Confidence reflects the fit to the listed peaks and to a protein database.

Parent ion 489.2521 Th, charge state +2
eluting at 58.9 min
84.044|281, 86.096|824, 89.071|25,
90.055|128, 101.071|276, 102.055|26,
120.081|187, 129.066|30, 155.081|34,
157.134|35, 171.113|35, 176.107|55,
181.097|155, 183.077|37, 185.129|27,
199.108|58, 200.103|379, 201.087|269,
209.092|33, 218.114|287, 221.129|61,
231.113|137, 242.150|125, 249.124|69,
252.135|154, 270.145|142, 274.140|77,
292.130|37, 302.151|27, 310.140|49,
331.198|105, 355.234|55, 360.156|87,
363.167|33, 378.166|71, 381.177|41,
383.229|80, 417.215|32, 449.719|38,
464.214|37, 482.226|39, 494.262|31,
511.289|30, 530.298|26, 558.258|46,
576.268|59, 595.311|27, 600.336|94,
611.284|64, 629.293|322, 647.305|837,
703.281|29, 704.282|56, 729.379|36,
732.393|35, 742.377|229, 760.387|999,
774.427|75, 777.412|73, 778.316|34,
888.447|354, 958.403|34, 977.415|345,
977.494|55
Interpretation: FTEPTAIQA
How sure: high
Modified residues: none
Theoretical neutral mass: 976.4866 Da
Mass error: +3.2 ppm
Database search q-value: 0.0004
Taxon: Homo sapiens
Residues the ladder does not order: F1-T2, P4-T5
Interpreted peaks:
ion	m/z
Imm-E-H2O	84.044
Imm-L/I	86.096
y(1)	90.055
Imm-Q	101.071
Imm-E	102.055
Imm-F	120.081
internal AI-CO	157.134
internal PT-CO	171.113
internal PT-H2O	181.097
internal AI	185.129
internal PT	199.108
y(2)-H2O	200.103
y(2)-NH3	201.087
y(2)	218.114
a(2)	221.129
b(2)-H2O	231.113
internal IQ	242.150
b(2)	249.124
internal PTA-H2O	252.135
internal PTA	270.145
y(3)	331.198
b(3)-H2O	360.156
b(3)	378.166
internal PTAI	383.229
internal PTAIQ	511.289
b(5)-H2O	558.258
b(5)	576.268
y(6)	600.336
b(6)-H2O	629.293
b(6)	647.305
y(7)	729.379
a(7)	732.393
b(7)-H2O	742.377
b(7)	760.387
b(8)	888.447
parent	977.494

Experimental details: Derived from Homo sapiens. Sample details: run type: fraction series; strain: SK-N-MC expressing HLA-A*02:01; material: cells; health: Ewing sarcoma; treatment: untreated; extract: HLA class I peptides (bb7.2 immunoprecipitation); fraction: 5. These peptides were analyzed without prior protease digestion. Mass spectrometer used: Orbitrap Fusion.